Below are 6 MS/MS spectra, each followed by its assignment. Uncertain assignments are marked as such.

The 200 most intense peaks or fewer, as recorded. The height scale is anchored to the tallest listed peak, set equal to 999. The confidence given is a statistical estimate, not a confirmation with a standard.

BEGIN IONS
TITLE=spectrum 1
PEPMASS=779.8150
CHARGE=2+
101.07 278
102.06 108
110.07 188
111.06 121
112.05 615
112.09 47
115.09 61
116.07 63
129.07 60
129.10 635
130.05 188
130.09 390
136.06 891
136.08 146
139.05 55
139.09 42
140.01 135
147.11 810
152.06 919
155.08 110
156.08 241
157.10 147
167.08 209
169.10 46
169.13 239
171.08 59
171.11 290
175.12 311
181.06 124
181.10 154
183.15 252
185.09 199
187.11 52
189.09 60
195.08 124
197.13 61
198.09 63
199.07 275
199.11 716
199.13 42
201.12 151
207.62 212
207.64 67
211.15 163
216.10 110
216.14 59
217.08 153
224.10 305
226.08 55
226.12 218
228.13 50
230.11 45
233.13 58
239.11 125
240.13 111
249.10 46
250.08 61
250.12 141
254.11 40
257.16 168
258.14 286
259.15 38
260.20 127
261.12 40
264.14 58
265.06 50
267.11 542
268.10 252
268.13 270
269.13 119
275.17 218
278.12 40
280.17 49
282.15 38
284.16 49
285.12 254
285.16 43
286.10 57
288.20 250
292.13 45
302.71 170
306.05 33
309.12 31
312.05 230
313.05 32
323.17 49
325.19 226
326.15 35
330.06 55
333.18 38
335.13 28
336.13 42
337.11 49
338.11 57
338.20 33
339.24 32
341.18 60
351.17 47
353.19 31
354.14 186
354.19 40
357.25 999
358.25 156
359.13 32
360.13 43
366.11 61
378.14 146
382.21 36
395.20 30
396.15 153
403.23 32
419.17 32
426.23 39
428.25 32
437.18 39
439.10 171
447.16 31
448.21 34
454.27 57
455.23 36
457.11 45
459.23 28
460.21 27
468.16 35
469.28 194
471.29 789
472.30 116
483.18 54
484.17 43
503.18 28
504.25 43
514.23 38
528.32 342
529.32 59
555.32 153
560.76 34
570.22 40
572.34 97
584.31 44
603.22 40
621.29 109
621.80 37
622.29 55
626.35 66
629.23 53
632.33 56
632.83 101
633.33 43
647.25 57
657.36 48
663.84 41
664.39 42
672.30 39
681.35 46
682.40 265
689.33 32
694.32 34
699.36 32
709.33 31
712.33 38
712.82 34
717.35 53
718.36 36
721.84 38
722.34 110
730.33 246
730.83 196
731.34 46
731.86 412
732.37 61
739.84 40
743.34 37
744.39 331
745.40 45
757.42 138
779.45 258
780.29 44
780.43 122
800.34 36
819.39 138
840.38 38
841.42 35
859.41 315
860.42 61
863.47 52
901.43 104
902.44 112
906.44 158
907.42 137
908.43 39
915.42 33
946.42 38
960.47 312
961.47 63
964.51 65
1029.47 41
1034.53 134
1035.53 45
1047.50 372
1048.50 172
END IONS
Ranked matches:
  [Acetyl]-SSS[Phospho]QSTDSEGNPLK: 65%
  [Acetyl]-SS[Phospho]SQSTDSEGNPLK: 15%
  [Acetyl]-S[Phospho]SSQSTDSEGNPLK: 10%
Peak assignments for the first candidate:
101.07: imm. Q
102.06: a1
129.10: y1-H2O
130.05: b1
130.09: y1-NH3
147.11: y1
189.09: a2
199.07: b2-H2O
217.08: b2
260.20: y2
286.10: b3-H3PO4
325.19: int. NPL
339.24: y3-H2O
357.25: y3
358.25: y3 isotope
382.21: int. GNPL
454.27: y4-NH3
471.29: y4
472.30: y4 isotope
528.32: y5
529.32: y5 isotope
657.36: y6
744.39: y7
745.40: y7 isotope
859.41: y8
860.42: y8 isotope
960.47: y9
961.47: y9 isotope
1047.50: y10
1048.50: y10 isotope

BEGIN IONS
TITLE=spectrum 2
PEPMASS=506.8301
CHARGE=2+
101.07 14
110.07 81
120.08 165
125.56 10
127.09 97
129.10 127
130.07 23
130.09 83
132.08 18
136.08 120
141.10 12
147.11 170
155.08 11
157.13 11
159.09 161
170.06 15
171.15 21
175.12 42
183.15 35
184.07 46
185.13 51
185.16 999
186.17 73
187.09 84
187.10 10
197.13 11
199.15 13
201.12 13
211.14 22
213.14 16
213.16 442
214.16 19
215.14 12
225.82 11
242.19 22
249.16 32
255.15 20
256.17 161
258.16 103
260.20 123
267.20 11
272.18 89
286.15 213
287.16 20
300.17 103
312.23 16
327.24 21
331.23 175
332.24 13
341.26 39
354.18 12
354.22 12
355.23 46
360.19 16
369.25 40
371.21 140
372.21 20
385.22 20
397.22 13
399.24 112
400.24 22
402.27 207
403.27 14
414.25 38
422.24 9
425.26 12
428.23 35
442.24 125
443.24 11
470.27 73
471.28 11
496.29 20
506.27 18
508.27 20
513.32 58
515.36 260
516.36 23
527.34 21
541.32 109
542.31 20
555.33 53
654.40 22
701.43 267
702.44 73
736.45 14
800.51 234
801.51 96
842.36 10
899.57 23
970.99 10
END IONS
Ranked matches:
  LVVWLAALK: 99%
Peak assignments:
129.10: y1-H2O
130.09: y1-NH3
147.11: y1
157.13: int. LA-CO
159.09: imm. W
171.15: int. VV-CO
185.13: int. LA
185.16: a2
186.17: a2 isotope
199.15: int. VV
213.16: b2
214.16: b2 isotope
242.19: y2-H2O
256.17: int. LAA
258.16: int. VW-CO
260.20: y2
272.18: int. WL-CO
286.15: int. VW
287.16: int. VW isotope
300.17: int. WL
312.23: b3
331.23: y3
332.24: y3 isotope
369.25: int. LAAL
371.21: int. WLA
372.21: int. WLA isotope
385.22: int. VVW
399.24: int. VWL
402.27: y4
442.24: int. WLAA
443.24: int. WLAA isotope
470.27: int. VWLA
471.28: int. VWLA isotope
515.36: y5
516.36: y5 isotope
701.43: y6
702.44: y6 isotope
800.51: y7
801.51: y7 isotope
899.57: y8

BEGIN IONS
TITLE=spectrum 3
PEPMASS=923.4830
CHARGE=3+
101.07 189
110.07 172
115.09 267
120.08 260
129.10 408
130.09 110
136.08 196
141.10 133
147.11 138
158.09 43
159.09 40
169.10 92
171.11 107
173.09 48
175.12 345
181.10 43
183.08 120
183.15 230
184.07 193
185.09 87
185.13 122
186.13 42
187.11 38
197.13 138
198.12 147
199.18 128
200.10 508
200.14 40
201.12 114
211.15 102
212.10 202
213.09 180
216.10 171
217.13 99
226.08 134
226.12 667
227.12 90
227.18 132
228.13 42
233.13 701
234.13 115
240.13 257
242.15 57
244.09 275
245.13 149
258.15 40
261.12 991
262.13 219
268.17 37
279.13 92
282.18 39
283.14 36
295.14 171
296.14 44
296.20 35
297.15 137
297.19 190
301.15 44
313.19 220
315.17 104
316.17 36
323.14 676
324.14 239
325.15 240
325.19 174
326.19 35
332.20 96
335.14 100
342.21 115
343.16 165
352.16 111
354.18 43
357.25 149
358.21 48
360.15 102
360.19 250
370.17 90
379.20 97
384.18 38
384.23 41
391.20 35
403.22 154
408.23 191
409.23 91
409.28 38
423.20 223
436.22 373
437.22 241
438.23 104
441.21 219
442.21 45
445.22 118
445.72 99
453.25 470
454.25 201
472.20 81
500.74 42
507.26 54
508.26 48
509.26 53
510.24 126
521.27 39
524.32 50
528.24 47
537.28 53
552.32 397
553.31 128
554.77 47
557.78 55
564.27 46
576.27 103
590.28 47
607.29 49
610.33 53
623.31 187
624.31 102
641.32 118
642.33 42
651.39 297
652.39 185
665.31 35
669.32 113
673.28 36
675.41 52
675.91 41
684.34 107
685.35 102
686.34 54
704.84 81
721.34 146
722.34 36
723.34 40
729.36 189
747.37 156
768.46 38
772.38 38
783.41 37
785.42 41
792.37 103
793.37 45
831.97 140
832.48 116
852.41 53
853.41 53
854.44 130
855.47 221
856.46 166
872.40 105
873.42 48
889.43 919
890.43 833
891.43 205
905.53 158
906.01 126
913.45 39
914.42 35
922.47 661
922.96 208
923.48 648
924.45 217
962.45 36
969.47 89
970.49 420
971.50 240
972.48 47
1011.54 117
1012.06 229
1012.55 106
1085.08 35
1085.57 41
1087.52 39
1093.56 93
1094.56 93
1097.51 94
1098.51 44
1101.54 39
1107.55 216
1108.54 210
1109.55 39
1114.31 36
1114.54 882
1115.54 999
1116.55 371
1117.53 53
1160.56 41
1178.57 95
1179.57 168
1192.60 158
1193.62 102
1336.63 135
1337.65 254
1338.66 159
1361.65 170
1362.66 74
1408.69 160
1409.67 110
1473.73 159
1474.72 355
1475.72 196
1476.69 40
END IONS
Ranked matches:
  ENVEKFPDFPTDQAIIRPLSNPIK: 90%
Peak assignments:
101.07: imm. Q
120.08: imm. F
129.10: y1-H2O
130.09: y1-NH3
147.11: y1
216.10: a2
226.08: b2-H2O
244.09: b2
315.17: a3
316.17: a3 isotope
325.15: b3-H2O
343.16: b3
357.25: y3
472.20: b4
675.41: y12²⁺
675.91: y12²⁺ isotope
729.36: b6-H2O
747.37: b6
768.46: y7
831.97: y15²⁺
832.48: y15²⁺ isotope
905.53: y16²⁺
1011.54: y18²⁺
1085.08: y19²⁺
1085.57: y19²⁺ isotope

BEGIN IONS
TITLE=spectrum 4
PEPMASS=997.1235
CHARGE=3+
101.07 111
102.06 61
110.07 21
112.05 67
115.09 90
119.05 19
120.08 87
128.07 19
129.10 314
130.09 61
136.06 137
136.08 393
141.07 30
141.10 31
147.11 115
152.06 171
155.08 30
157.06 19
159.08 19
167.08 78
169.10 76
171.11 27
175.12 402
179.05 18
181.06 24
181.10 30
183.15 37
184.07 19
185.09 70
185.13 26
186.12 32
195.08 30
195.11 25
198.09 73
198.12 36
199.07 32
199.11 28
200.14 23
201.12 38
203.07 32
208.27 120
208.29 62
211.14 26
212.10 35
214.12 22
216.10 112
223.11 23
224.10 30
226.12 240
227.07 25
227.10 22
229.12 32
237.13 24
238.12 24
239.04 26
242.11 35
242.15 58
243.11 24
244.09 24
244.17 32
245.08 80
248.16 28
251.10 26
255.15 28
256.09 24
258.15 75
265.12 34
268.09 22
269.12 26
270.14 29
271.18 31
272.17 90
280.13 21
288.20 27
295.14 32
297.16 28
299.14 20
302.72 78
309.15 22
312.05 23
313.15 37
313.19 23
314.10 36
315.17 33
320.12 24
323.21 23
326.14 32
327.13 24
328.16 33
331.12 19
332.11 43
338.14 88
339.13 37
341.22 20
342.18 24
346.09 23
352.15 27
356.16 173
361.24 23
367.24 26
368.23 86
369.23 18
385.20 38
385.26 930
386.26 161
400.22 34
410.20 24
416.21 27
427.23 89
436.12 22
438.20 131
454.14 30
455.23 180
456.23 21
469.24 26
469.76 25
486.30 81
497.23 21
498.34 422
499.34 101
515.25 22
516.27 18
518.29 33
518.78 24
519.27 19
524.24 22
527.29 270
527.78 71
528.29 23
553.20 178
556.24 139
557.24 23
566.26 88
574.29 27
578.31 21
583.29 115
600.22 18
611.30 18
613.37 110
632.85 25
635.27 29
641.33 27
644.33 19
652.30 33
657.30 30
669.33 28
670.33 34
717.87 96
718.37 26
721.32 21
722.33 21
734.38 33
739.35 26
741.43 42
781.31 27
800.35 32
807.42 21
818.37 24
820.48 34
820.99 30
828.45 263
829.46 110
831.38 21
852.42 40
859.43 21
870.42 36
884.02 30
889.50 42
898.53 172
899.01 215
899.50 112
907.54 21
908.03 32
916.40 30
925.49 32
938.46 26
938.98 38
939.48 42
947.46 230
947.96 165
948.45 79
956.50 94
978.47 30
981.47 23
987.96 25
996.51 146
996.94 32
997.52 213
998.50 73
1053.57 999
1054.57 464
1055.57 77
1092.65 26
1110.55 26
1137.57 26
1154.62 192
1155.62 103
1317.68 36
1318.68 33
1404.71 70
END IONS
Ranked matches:
  S[Phospho]ATNVQSSLQASDESSYTPQSQDIPLR: 75%
  SAT[Phospho]NVQSSLQASDESSYTPQSQDIPLR: 25%
Peak assignments for the first candidate:
101.07: imm. Q
102.06: imm. E
136.08: imm. Y
141.07: b2-H3PO4
159.08: int. AS
171.11: int. TP-CO
175.12: y1
181.10: int. TP-H2O
183.15: int. IP-CO
186.12: int. NV-CO
198.09: int. TN-H2O
198.12: int. PQ-CO
199.11: int. TP
201.12: int. SL
203.07: int. SD
211.14: int. IP
214.12: int. NV
216.10: int. TN
223.11: int. SY-CO
226.12: int. PQ
227.07: int. DE-H2O
229.12: int. DI
237.13: int. YT-CO
239.04: b2
242.11: b3-H3PO4
242.15: int. LQ
244.09: int. QD
245.08: int. DE
251.10: int. SY
265.12: int. YT
271.18: y2-NH3
288.20: y2
295.14: int. PQS-H2O
297.16: int. TNV-H2O
313.15: int. PQS
313.19: int. LQA
314.10: int. SDE-H2O
315.17: int. TNV
331.12: int. SQD
332.11: int. SDE
342.18: int. NVQ
352.15: int. SYT
356.16: b4-H3PO4
367.24: y3-H2O
368.23: y3-NH3
385.26: y3
386.26: y3 isotope
400.22: int. SLQA
416.21: int. QSSL
436.12: b4-H2O
454.14: b4
455.23: b5-H3PO4
469.76: y8-H2O²⁺
498.34: y4
499.34: y4 isotope
518.29: y9-H2O²⁺
518.78: y9-NH3²⁺
519.27: y9-NH3²⁺ isotope
527.29: y9²⁺
553.20: b5
556.24: int. PQSQD
557.24: int. PQSQD isotope
583.29: b6-H3PO4
613.37: y5
741.43: y6
828.45: y7
829.46: y7 isotope
870.42: b9-H3PO4
1053.57: y9
1054.57: y9 isotope
1055.57: y9 2nd isotope
1154.62: y10
1155.62: y10 isotope
1317.68: y11
1318.68: y11 isotope
1404.71: y12

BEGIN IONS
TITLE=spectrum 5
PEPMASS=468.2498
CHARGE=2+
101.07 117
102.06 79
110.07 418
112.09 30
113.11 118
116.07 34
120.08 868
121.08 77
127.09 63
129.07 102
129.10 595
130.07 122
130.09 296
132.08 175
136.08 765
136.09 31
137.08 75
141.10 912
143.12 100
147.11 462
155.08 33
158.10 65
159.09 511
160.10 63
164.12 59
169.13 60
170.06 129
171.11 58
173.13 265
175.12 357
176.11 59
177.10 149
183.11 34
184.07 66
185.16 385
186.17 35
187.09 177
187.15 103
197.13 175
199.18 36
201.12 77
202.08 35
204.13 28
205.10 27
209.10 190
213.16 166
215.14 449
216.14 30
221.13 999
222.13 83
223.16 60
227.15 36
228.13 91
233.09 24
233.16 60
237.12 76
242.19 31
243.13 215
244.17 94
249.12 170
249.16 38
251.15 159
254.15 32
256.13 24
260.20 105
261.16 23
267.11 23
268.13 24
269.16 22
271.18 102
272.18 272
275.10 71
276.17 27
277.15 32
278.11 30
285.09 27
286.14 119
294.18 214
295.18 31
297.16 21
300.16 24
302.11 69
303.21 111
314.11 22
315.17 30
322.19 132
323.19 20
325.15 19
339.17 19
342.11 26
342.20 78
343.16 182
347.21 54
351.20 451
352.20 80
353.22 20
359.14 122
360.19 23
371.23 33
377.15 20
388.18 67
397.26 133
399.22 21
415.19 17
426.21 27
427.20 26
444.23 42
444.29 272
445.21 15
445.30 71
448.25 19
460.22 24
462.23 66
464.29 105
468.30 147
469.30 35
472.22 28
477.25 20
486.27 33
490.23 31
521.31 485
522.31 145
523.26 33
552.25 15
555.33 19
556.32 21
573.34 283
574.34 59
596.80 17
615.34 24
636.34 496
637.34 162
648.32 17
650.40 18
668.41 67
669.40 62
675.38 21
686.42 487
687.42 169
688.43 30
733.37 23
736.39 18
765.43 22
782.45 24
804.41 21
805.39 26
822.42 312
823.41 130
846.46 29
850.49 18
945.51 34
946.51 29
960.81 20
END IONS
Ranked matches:
  IWDGLGFK: 90%
Peak assignments:
120.08: imm. F
121.08: imm. F isotope
129.10: y1-H2O
130.09: y1-NH3
147.11: y1
159.09: imm. W
160.10: imm. W isotope
228.13: int. GLG
261.16: y5²⁺
272.18: a2
276.17: y2-H2O
277.15: y2-NH3
286.14: int. DGL
294.18: y2
295.18: y2 isotope
343.16: int. DGLG
351.20: y3
352.20: y3 isotope
359.14: int. WDG
464.29: y4
472.22: b4
521.31: y5
522.31: y5 isotope
636.34: y6
637.34: y6 isotope
804.41: y7-H2O
805.39: y7-NH3
822.42: y7

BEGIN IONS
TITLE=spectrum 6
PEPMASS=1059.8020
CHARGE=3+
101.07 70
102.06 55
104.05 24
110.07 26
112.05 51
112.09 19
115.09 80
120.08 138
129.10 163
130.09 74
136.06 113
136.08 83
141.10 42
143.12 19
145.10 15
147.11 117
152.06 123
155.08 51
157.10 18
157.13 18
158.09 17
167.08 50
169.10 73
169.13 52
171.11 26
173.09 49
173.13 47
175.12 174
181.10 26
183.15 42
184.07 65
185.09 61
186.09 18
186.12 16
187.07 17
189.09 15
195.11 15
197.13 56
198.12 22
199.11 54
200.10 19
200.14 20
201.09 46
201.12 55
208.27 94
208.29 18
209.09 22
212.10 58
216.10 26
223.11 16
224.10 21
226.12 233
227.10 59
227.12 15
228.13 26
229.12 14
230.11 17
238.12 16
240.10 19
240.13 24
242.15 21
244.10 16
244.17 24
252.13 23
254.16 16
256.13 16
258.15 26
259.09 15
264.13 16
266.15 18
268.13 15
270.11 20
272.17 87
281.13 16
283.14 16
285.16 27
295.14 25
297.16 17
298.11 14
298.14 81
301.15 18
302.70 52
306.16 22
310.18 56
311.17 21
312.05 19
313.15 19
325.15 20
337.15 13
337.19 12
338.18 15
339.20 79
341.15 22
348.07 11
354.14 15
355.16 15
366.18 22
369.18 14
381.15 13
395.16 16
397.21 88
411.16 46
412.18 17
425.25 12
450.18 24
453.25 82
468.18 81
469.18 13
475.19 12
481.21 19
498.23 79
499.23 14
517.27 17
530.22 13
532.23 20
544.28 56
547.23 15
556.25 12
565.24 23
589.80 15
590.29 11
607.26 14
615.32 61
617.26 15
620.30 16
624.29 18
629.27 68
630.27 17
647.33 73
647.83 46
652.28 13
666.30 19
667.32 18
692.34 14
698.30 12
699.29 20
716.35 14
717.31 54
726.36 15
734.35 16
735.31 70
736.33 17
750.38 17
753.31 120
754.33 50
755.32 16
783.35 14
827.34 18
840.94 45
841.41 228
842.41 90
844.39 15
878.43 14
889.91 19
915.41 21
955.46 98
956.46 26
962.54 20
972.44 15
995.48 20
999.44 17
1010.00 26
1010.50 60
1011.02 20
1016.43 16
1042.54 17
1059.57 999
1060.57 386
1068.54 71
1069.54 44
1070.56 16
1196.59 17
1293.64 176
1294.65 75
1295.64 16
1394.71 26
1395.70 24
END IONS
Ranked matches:
  STSGGGGPST[Phospho]PGGTANMSGAATPQLNPEAFSYK: 25%
  STSGGGGPS[Phospho]TPGGTANMSGAATPQLNPEAFSYK: 15%
  STSGGGGPSTPGGTANMS[Phospho]GAATPQLNPEAFSYK: 10%
  STSGGGGPSTPGGTANMSGAAT[Phospho]PQLNPEAFSYK: 10%
Peak assignments for the first candidate:
101.07: imm. Q
102.06: imm. E
104.05: imm. M
120.08: imm. F
129.10: y1-H2O
130.09: y1-NH3
136.08: imm. Y
147.11: y1
189.09: b2
199.11: y3²⁺
200.10: int. GAA
212.10: int. GGP
216.10: int. GGT
230.11: int. GTA
264.13: y4-NH3²⁺
298.14: int. PEA
301.15: int. GAAT
310.18: y2
313.15: int. PGGT
339.20: int. PQL
341.15: int. NPE
397.21: y3
412.18: int. NPEA
453.25: int. PQLN
498.23: int. PGGTAN
499.23: int. PGGTAN isotope
544.28: y4
589.80: y10-H2O²⁺
615.32: y5
647.33: y11²⁺
647.83: y11²⁺ isotope
726.36: y6-H2O
841.41: y7
842.41: y7 isotope
955.46: y8
956.46: y8 isotope
1068.54: y9
1069.54: y9 isotope
1196.59: y10
1293.64: y11
1294.65: y11 isotope
1295.64: y11 2nd isotope
1394.71: y12

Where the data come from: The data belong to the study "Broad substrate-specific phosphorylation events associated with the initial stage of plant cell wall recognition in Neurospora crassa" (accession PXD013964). The specimen is from Neurospora crassa. Enzymatic digestion was performed using trypsin. For these measurements the instrument was Q Exactive.